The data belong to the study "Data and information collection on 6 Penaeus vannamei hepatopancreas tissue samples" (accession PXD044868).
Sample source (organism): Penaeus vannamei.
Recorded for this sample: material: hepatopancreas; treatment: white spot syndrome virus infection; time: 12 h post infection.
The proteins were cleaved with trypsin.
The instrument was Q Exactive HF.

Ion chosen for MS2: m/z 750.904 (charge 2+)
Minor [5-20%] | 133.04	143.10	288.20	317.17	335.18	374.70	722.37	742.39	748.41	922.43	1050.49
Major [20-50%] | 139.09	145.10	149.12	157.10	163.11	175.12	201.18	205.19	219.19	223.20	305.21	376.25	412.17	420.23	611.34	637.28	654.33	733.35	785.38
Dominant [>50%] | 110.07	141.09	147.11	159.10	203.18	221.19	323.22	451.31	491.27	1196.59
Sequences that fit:
- [+304.2054]-ADYMHQK[+304.2054]: 99%
Chemical formula: C52[13C]14H105N17[15N]2O18S
Calculated mass: 1499.8016 Da
Share of listed intensity explained: 21%
Bonds covered: 6 of 6
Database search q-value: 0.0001
Order taken from the database: none
Peak assignments:
110.07,Imm-H
376.25,b1
451.31,y1
491.27,b2
654.33,b3
742.39,precursor-NH3^2
785.38,b4
922.43,b5
1050.49,b6